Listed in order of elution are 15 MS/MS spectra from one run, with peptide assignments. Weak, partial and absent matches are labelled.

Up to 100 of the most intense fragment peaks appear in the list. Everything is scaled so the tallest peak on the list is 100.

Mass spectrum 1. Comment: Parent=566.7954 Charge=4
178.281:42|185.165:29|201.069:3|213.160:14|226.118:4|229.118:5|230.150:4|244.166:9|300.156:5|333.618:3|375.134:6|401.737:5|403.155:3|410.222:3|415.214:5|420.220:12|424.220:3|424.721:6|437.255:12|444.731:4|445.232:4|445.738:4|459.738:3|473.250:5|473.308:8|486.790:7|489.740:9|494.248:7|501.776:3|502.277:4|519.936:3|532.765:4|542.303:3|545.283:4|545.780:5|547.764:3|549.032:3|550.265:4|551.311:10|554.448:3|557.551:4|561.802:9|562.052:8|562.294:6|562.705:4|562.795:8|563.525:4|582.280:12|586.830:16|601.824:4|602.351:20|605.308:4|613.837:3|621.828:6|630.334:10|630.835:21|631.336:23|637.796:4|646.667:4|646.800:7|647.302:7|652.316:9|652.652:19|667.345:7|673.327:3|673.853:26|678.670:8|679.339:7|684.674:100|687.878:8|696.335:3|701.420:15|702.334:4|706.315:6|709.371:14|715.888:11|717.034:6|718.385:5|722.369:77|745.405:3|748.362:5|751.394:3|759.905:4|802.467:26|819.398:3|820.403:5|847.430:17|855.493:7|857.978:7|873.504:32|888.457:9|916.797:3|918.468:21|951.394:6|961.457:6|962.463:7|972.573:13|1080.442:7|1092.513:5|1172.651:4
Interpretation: VLDRFSEAC[+71.0371]AEVATVETKPK
Probability: 0.90
Taxon: Bacillus subtilis
Marked peaks: y18+++ at 684.67 | y19+++ at 722.37 | y8+ at 873.50 | a2+ at 185.17 | y12++ at 673.85 | y7+ at 802.47 | b8+ at 918.47 | y5+ at 602.35 | b7+ at 847.43 | y11++ at 586.83 | y6+ at 701.42 | b2+ at 213.16 | y13++ at 709.37 | y9+ at 972.57 | b10++ at 582.28 | y8++ at 437.26 | y10++ at 551.31 | y2+ at 244.17 | y4+ at 473.31 | y9++ at 486.79 | b11++ iso1 at 647.30 | b11++ at 646.80 | y8-H2O+ at 855.49 | internal-EAC[+71.0371] at 375.13 | precursor-H2O++++ at 562.29 | internal-AEV at 300.16 | b7-H2O++ at 415.21 | b6+ at 718.39 | b9+ at 1092.51 | y7++ at 401.74 | y13+++ at 473.25 | internal-LD at 229.12 | b11-H2O++ at 637.80 | y11+ at 1172.65 | internal-TK at 230.15 | b8++ at 459.74 | y10-H2O++ at 542.30 | b12++ at 696.34 | b7++ at 424.22

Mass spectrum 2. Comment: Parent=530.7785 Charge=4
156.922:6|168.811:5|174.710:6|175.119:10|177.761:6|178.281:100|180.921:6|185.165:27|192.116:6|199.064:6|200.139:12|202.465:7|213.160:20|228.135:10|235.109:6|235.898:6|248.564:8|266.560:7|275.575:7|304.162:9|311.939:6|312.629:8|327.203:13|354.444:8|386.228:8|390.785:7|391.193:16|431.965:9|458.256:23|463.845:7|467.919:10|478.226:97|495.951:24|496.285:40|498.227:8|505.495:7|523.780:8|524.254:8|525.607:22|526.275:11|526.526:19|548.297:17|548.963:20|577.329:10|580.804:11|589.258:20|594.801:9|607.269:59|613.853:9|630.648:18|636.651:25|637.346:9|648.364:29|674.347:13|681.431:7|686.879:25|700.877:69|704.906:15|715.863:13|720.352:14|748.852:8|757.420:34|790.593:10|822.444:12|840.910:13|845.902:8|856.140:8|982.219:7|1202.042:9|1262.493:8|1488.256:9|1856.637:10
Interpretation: VLNIAIGHHTLGC[+71.0371]IESSER
Probability: 0.90
Taxon: Bacillus subtilis
Marked peaks: y4+ at 478.23 | b13++ at 700.88 | y5+ at 607.27 | b14++ at 757.42 | a2+ at 185.17 | y17+++ at 636.65 | y5-H2O+ at 589.26 | b2+ at 213.16 | precursor-NH3++++ at 526.53 | b15+++ at 548.30 | y3+ at 391.19 | y6+ at 720.35 | b3+ at 327.20 | y18+++ at 674.35 | y15++ at 840.91 | internal-LN-CO at 200.14 | precursor-H2O++++ at 526.28 | internal-LN at 228.14 | y1+ at 175.12 | b12++ at 613.85 | y2+ at 304.16 | y13++ at 748.85 | b7+ at 681.43

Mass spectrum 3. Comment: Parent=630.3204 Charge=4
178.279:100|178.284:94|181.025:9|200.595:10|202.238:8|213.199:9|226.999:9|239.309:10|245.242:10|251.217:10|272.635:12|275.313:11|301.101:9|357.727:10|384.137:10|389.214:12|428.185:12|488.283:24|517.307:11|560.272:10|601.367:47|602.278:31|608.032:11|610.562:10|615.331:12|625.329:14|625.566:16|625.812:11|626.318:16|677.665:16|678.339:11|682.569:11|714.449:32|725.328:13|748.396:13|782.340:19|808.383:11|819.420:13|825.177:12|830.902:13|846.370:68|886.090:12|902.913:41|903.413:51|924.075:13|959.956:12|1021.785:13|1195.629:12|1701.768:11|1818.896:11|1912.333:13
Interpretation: LREM[Oxidation]GYHIETSDDQLLIVGGQK
Probability: 0.90
Modified residues: oxidation on M4; Taxon: Bacillus subtilis
Marked peaks: b14++ at 846.37 | b7+ at 903.41 | y6+ at 601.37 | b15++ at 902.91 | y7+ at 714.45 | b15+++ at 602.28 | y5+ at 488.28 | b13++ at 782.34 | b17+++ at 677.67 | y4+ at 389.21 | precursor-H2O++++ at 625.81 | y7++ at 357.73

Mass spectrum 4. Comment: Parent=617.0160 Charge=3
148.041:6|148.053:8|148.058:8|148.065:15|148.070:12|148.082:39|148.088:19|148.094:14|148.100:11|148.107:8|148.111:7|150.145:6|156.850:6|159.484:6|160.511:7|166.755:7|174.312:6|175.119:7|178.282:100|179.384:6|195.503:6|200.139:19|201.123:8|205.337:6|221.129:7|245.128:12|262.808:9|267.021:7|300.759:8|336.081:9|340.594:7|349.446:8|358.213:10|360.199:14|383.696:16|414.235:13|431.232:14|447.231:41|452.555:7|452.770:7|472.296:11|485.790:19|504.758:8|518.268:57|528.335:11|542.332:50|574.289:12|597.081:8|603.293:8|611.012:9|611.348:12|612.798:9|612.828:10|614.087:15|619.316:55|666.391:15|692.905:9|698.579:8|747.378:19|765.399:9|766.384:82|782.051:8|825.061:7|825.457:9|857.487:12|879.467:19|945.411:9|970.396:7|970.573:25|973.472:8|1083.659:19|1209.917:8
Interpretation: AKADKVPFIIFTASGGAR
Probability: 0.99
Modified residues: none; Taxon: Bacillus subtilis
Marked peaks: y8+ at 766.38 | y6+ at 518.27 | y7+ at 619.32 | b10++ at 542.33 | y5+ at 447.23 | b9+ at 970.57 | y9+ at 879.47 | b10+ at 1083.66 | b9++ at 485.79 | b2+ at 200.14 | y8++ at 383.70 | b12++ at 666.39 | y9-H2O++ at 431.23 | y4+ at 360.20 | internal-ADKV at 414.24 | precursor-H2O+++ iso1 at 611.35 | b8+ at 857.49 | internal-PF at 245.13 | internal-KVPF at 472.30 | internal-PFI at 358.21 | y16++ at 825.46 | precursor-H2O+++ at 611.01 | b13-H2O++ at 692.91 | y1+ at 175.12

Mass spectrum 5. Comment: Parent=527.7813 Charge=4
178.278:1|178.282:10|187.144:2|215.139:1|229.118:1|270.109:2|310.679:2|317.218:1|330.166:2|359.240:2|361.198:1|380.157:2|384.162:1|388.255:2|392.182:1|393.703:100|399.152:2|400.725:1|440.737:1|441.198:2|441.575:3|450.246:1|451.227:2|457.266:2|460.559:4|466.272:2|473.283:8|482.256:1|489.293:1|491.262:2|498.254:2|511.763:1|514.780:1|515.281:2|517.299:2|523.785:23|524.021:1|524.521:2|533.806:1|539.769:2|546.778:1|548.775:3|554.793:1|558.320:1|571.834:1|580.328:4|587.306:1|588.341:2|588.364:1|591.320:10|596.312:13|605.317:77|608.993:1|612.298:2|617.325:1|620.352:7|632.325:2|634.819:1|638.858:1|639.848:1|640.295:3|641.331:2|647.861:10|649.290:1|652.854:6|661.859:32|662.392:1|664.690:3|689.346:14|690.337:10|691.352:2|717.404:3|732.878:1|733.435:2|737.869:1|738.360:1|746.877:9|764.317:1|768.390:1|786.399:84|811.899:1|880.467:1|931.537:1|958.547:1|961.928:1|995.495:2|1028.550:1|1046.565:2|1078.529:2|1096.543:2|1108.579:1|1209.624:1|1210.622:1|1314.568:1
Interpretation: RGFKVETLDYLPGDEAGIK
Probability: 0.99
Modified residues: none; Taxon: Bacillus subtilis
Marked peaks: y8++ at 393.70 | y8+ at 786.40 | b10++ at 605.32 | b11++ at 661.86 | b9++ at 523.79 | y7+ at 689.35 | b10-H2O++ at 596.31 | b11-H2O++ at 652.85 | b11+++ at 441.58 | b6+ at 717.40 | internal-TL-CO at 187.14 | y6+ at 632.33 | b8++ at 466.27 | internal-VET at 330.17 | internal-PGD at 270.11 | internal-PGDE at 399.15 | y5+ at 517.30 | b8-H2O++ at 457.27 | y4+ at 388.26 | b9+ at 1046.57 | y3+ at 317.22 | b10+ iso1 at 1210.62 | b4+ at 489.29 | b7-H2O++ at 400.73 | b3+ at 361.20 | y9++ at 450.25 | internal-TL at 215.14 | b9-H2O++ at 514.78 | b9-H2O+ at 1028.55 | b8+ at 931.54 | y8-H2O+ at 768.39 | b10+ at 1209.62 | b5+ at 588.36 | internal-LDY at 392.18 | internal-VE at 229.12

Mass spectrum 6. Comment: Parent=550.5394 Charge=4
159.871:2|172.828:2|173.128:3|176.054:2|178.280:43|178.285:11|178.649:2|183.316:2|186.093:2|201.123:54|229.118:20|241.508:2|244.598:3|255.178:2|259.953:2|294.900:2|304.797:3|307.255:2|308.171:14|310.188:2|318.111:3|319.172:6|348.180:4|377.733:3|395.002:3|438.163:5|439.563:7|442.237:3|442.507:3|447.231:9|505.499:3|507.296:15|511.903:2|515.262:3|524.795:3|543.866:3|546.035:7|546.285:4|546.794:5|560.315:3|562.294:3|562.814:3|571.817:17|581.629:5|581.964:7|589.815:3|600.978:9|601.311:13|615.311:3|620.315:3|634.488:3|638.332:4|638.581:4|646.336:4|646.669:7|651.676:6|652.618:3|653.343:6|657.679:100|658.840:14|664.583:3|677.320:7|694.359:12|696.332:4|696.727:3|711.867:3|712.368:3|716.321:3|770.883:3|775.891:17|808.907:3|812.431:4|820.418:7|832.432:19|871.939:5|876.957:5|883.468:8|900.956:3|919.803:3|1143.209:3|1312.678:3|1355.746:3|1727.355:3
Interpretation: DLGLHIYAC[+71.0371]ETRPVLQGSR
Probability: 0.90
Taxon: Bacillus subtilis
Marked peaks: y17+++ at 657.68 | a2+ at 201.12 | b2+ at 229.12 | y14++ at 832.43 | y13++ at 775.89 | y10++ at 571.82 | y9++ at 507.30 | internal-GLH at 308.17 | y11++ at 658.84 | y15+++ iso1 at 601.31 | y12++ at 694.36 | y15+++ at 600.98 | y4+ at 447.23 | b8+ at 883.47 | precursor-H2O++++ at 546.04 | y11+++ at 439.56 | b14++ at 820.42 | b17+++ at 646.67 | y3+ at 319.17 | b15++ at 876.96 | precursor-NH3++++ at 546.29 | b7+ at 812.43 | y10-H2O++ at 562.81 | b13++ at 770.88 | y15++ at 900.96 | y5+ at 560.32 | b8++ at 442.24

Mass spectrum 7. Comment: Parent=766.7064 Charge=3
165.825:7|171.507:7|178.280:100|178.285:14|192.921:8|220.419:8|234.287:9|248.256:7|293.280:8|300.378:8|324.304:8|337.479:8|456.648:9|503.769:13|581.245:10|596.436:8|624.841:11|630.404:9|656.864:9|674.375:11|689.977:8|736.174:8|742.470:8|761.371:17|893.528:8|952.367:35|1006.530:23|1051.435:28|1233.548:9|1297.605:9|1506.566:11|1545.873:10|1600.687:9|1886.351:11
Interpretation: TNLVHEAIQIQVEDEETC[+71.0371]R
Probability: 0.60
Marked peaks: y7+ at 952.37 | y8+ at 1051.44 | b9+ at 1006.53 | b9++ at 503.77 | y9-H2O++ at 581.25

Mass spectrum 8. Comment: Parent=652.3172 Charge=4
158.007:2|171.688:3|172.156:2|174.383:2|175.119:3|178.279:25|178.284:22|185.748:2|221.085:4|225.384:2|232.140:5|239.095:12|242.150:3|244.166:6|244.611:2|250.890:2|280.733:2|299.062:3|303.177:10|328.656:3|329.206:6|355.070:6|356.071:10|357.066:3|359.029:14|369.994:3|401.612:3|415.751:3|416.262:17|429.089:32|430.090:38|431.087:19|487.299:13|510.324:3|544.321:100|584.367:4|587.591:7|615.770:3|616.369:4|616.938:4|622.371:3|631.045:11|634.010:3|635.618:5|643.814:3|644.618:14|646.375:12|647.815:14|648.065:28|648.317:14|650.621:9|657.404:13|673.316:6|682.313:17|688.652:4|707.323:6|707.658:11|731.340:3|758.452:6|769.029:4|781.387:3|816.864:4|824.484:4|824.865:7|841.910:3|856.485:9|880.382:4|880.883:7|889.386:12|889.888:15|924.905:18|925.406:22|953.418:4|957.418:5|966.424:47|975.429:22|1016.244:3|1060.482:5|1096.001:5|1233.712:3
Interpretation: MYGHTEFINHYGPTEATIGAIAGR
Probability: 0.90
Modified residues: none; Taxon: Bacillus subtilis
Marked peaks: y6+ at 544.32 | b17-H2O++ at 966.42 | precursor-NH3++++ at 648.07 | b17++ at 975.43 | b16++ iso1 at 925.41 | b16++ at 924.91 | y4+ at 416.26 | b15++ iso1 at 889.89 | precursor-NH3++++ iso1 at 648.32 | precursor-H2O++++ at 647.82 | y5+ at 487.30 | y7+ at 657.40 | b15++ at 889.39 | b19+++ iso1 at 707.66 | y3+ at 303.18 | b17+++ at 650.62 | b15-H2O++ iso1 at 880.88 | b14++ at 824.87 | y8+ at 758.45 | y7++ at 329.21 | b19+++ at 707.32 | y2+ at 232.14 | b20++ at 1096.00 | b19++ at 1060.48 | b15-H2O++ at 880.38 | b16+++ at 616.94 | b10++ at 615.77 | y1+ at 175.12 | internal-IGA at 242.15

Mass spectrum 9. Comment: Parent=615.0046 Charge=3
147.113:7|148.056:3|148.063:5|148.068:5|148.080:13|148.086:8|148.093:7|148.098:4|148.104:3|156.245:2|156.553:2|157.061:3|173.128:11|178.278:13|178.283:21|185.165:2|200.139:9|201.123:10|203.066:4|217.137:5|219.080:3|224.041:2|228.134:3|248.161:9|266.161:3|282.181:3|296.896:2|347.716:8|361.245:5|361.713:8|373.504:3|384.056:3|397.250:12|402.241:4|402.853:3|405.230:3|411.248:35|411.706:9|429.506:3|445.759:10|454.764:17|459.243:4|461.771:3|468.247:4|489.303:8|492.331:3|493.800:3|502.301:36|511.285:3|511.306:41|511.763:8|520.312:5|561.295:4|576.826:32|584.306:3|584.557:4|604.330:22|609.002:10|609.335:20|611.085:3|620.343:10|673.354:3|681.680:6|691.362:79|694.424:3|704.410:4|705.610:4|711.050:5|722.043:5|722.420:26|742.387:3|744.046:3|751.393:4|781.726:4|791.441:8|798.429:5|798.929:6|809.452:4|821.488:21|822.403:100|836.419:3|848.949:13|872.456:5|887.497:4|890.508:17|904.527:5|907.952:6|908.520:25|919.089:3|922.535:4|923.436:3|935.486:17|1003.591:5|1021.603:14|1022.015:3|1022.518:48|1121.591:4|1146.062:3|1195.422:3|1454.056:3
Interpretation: KHLTEIVSLMSDQLTK
Probability: 0.99
Modified residues: none; Taxon: Bacillus subtilis
Marked peaks: y7+ at 822.40 | y6+ at 691.36 | y9+ at 1022.52 | b9++ at 511.31 | b9-H2O++ at 502.30 | b7++ at 411.25 | b10++ at 576.83 | b6+ at 722.42 | b8+ at 908.52 | y5+ at 604.33 | b7+ at 821.49 | b5+ at 609.34 | b8-H2O+ at 890.51 | b8++ at 454.76 | y8+ at 935.49 | b9+ at 1021.60 | b15++ at 848.95 | internal-SL-CO at 173.13 | b8-H2O++ at 445.76 | precursor-H2O+++ at 609.00 | internal-SL at 201.12 | b11++ at 620.34 | y2+ at 248.16 | y7++ at 411.71 | y9++ at 511.76 | b6++ at 361.71 | y4+ at 489.30 | y1+ at 147.11 | b14++ iso1 at 798.93 | y3+ at 361.25 | b14++ at 798.43 | b9-H2O+ at 1003.59 | b6-H2O+ at 704.41 | y10+ at 1121.59 | y10++ at 561.30 | b7-H2O++ at 402.24 | internal-SD at 203.07 | y8++ at 468.25 | y8-H2O++ at 459.24 | y6-H2O+ at 673.35 | a6+ at 694.42 | internal-MS at 219.08 | b2+ at 266.16

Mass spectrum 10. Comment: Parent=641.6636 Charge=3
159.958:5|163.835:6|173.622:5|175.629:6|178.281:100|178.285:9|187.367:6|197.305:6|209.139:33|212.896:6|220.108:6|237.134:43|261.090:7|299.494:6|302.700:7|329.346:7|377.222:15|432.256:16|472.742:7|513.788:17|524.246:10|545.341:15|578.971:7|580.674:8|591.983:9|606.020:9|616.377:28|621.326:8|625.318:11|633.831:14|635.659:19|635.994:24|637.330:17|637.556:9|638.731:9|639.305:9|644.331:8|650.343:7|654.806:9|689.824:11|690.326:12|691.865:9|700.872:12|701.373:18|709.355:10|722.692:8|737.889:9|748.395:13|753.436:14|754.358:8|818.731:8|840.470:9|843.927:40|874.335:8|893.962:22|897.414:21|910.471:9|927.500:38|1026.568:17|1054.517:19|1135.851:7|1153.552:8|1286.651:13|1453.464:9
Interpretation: HVDTAIMEVSSHALSLGR
Probability: 0.99
Modified residues: none; Taxon: Bacillus subtilis
Marked peaks: b2+ at 237.13 | y16++ at 843.93 | y9+ at 927.50 | a2+ at 209.14 | y6+ at 616.38 | precursor-H2O+++ iso1 at 635.99 | b8+ at 897.41 | precursor-H2O+++ at 635.66 | y10++ at 513.79 | y10+ at 1026.57 | b6+ at 637.33 | y4+ at 432.26 | y5+ at 545.34 | y7++ at 377.22 | y7+ at 753.44 | y12+ at 1286.65 | b13++ iso1 at 690.33 | b13++ at 689.82 | b5+ at 524.25 | y9-NH3+ at 910.47 | y13-NH3++ at 691.87 | y8+ at 840.47 | internal-ME at 261.09

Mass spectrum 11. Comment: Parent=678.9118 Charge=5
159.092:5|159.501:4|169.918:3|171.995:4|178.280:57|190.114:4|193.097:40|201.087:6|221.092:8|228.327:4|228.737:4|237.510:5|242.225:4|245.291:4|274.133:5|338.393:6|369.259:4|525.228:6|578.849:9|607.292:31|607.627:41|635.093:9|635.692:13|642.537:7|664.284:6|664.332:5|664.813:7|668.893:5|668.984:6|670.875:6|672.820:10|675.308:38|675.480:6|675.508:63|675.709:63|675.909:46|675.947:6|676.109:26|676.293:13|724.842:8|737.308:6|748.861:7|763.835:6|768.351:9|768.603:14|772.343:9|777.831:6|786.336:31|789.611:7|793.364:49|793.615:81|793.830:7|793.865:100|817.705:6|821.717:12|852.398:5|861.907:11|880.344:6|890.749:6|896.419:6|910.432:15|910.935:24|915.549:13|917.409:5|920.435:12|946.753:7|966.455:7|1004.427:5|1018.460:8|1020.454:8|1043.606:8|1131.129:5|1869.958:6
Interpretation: GYTC[+71.0371]HAPQYEGHGVPPEELVHTGPEDWWK
Probability: 0.90
Taxon: Bacillus subtilis
Marked peaks: precursor-NH3^5 iso1 at 675.71 | precursor-NH3^5 at 675.51 | precursor-NH3^5 iso2 at 675.91 | y15+++ iso1 at 607.63 | a2+ at 193.10 | precursor-H2O^5 at 675.31 | b14++ at 786.34 | y15+++ at 607.29 | precursor-NH3^5 iso3 at 676.11 | y15++ iso1 at 910.94 | y15++ at 910.43 | y14++ at 861.91 | b2+ at 221.09 | y8+ at 1018.46 | y12++ at 748.86 | y23+++ at 896.42 | y7+ at 917.41 | imm. W at 159.09

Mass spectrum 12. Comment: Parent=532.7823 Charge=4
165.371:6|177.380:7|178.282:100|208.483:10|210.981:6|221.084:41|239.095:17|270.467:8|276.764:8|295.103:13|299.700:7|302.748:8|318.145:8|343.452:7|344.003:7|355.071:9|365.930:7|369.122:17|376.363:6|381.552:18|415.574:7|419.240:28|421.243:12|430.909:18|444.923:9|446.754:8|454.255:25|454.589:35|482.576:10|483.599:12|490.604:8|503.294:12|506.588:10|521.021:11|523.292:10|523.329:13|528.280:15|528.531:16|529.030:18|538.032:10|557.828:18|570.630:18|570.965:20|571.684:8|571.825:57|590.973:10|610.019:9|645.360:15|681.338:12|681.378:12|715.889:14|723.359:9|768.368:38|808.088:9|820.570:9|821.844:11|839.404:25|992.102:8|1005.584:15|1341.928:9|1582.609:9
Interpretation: RLETIAHAIHFASFDFPR
Probability: 0.90
Modified residues: none; Taxon: Bacillus subtilis
Marked peaks: b10++ at 571.83 | y6+ at 768.37 | b12+++ iso1 at 454.59 | y3+ at 419.24 | b12+++ at 454.26 | y7+ at 839.40 | b15+++ iso1 at 570.97 | b15+++ at 570.63 | b10+++ at 381.55 | precursor-NH3++++ at 528.53 | precursor-H2O++++ at 528.28 | b11++ at 645.36 | b9+ at 1005.58 | b9++ at 503.29 | y5+ at 681.34 | b8++ at 446.75

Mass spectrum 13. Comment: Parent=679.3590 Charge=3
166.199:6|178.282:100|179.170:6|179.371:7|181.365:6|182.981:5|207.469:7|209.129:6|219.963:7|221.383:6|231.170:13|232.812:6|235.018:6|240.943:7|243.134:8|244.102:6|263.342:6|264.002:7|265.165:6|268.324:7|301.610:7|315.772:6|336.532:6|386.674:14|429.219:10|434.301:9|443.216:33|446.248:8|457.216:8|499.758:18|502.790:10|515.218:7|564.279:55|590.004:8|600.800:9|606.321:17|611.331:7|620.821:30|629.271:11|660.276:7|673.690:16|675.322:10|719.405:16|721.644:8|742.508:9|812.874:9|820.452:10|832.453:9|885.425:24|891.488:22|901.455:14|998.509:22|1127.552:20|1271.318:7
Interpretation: GRMEILNSMLATLSESRK
Probability: 0.90
Modified residues: none; Taxon: Bacillus subtilis
Marked peaks: y8+ at 891.49 | y5+ at 606.32 | y6+ at 719.41 | precursor-NH3+++ at 673.69 | b8+ at 901.46 | y9++ at 502.79 | y7+ at 820.45 | y8++ at 446.25

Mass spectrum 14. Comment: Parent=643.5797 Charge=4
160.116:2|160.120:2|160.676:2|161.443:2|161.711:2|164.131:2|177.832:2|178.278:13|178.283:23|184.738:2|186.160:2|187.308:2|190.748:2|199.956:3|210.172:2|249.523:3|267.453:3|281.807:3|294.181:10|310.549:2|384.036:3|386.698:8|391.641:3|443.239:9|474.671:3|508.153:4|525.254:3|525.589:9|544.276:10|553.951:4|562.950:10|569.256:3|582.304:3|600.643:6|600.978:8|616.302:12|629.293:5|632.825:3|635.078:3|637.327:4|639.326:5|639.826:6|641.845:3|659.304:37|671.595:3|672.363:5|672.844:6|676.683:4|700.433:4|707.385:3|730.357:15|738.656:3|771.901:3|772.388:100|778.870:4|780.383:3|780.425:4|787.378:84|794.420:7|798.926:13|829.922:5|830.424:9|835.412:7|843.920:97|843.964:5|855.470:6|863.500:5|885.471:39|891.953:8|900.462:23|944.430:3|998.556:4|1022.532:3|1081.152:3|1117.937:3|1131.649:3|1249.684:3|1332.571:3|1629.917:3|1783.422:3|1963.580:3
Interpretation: IKEAYDREPELDNLLLDSYFK
Probability: 0.90
Modified residues: none; Taxon: Bacillus subtilis
Marked peaks: y6+ at 772.39 | b14++ at 843.92 | b13++ at 787.38 | y7+ at 885.47 | y5+ at 659.30 | b15++ at 900.46 | b12++ at 730.36 | b10++ at 616.30 | y4+ at 544.28 | b14+++ at 562.95 | y2+ at 294.18 | y7++ at 443.24 | b15-NH3++ at 891.95 | b15+++ iso1 at 600.98 | y6++ at 386.70 | b14-NH3++ at 835.41 | b11++ at 672.84 | b15+++ at 600.64 | precursor-NH3++++ at 639.33 | b17+++ at 676.68 | b13-NH3++ at 778.87 | y8+ at 998.56 | b13+++ at 525.25 | internal-PELDN at 569.26

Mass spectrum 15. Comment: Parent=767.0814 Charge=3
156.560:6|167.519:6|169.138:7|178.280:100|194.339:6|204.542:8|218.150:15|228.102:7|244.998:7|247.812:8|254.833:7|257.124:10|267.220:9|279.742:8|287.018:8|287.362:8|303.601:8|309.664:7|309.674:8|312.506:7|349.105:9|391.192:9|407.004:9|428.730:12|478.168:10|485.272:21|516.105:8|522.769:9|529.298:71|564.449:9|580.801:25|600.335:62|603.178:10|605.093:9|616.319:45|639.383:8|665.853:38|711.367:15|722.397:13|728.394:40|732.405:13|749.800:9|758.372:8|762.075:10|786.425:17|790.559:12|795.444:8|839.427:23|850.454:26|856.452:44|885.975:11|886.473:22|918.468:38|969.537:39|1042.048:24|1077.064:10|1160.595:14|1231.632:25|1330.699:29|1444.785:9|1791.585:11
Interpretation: GYRIELGEIEAVIQQAPDVAK
Probability: 0.99
Modified residues: none; Taxon: Bacillus subtilis
Marked peaks: y5+ at 529.30 | y6+ at 600.34 | b11++ at 616.32 | y8+ at 856.45 | y7+ at 728.39 | y9+ at 969.54 | b8+ at 918.47 | b12++ at 665.85 | b12+ at 1330.70 | b15++ at 850.45 | b10++ at 580.80 | b11+ at 1231.63 | y8-NH3+ at 839.43 | b16++ iso1 at 886.47 | y9++ at 485.27 | b14++ at 786.43 | y2+ at 218.15 | y7-NH3+ at 711.37 | b10+ at 1160.60 | b6+ at 732.41 | b13++ at 722.40 | y8++ at 428.73 | b16++ at 885.98 | b20++ at 1077.06 | internal-QQ at 257.12

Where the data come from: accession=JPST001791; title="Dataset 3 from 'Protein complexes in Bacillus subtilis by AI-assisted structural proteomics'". The sample analysed here came from Bacillus subtilis subsp. subtilis str. 168. In-cell crosslinking mass spectrometry with the cleavable crosslinker DSSO was used to map protein-protein interactions in Bacillus subtilis. For this dataset the soluble proteome of crosslinked cells was separated by protein size exclusion chromatography into pools, each digested, with crosslinked peptides enriched and fractionated by cation exchange and peptide size exclusion chromatography before LC-MS; results were used to validate AlphaFold-Multimer models. The enzyme used for digestion was trypsin. Which instrument? Orbitrap Fusion Lumos.